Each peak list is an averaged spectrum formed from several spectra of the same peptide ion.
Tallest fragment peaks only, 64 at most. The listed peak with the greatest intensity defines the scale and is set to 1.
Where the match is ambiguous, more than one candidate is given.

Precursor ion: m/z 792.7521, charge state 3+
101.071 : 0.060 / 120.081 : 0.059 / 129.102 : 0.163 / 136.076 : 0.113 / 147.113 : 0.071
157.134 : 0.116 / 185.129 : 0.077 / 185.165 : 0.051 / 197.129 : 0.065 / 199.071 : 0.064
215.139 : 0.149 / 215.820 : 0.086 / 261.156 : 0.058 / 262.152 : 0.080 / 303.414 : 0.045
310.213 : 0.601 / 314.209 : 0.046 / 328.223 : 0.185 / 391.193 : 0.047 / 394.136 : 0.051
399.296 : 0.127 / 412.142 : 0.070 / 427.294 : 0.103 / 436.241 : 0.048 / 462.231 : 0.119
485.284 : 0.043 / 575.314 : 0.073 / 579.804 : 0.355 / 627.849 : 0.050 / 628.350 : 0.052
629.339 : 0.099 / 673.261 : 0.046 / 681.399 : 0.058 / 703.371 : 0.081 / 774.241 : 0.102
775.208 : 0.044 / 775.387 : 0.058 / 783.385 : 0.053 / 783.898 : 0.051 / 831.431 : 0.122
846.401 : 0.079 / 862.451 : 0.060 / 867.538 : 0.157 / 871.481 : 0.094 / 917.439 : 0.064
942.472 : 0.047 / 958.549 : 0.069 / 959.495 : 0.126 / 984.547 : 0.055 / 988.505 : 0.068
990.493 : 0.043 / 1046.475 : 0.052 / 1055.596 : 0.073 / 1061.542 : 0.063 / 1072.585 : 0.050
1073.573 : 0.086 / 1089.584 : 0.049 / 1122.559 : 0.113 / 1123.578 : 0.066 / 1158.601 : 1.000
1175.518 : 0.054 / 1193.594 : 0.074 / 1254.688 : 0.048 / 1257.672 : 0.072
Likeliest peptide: AGLSRPVW[Trp->Kynurenin]IAQAYQQQIAESR
Certainty: very high
Elemental formula: C104H166N32O32 | Explained intensity: 25% | Bond coverage: 14 of 20 | Residues whose order the peaks leave open: A1-R5, P6-V7, S20-R21
Matched peaks:
101.071 a2
136.076 imm Y
262.152 y2
391.193 y3
436.241 b8++
462.231 y4
485.284 b5
575.314 y5
627.849 b12++
628.350 b12++ isotope
681.399 b7
703.371 y6
831.431 y7
871.481 b8
942.472 y8-NH3
959.495 y8
984.547 b9
1055.596 b10
1122.559 y9
1123.578 y9 isotope
1193.594 y10
1254.688 b12

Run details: The analysed material came from Escherichia coli. The technique used to fragment the peptides was HCD.